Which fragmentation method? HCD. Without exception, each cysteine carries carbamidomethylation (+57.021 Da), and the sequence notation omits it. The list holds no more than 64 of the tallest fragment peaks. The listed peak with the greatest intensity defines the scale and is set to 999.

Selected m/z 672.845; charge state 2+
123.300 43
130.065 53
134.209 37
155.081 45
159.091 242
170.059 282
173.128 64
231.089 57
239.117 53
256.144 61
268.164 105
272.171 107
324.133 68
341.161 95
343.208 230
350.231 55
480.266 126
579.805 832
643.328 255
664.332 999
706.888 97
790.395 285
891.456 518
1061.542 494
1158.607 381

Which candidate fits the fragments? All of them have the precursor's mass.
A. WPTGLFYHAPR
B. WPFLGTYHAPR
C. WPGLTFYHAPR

Answer: C
b and y ions that find a matching peak: 8 for A, 7 for B and 10 for C.

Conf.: secure, 99%
Peak annotations: 155.08 int(PG) | 159.09 Imm-W | 256.14 a2 | 268.16 int(PGL) | 272.17 y2 | 341.16 b3 | 343.21 y3 | 480.27 y4 | 579.81 y10(2+) | 643.33 y5 | 664.33 precursor-NH3(2+) | 790.40 y6 | 891.46 y7 | 1061.54 y9 | 1158.61 y10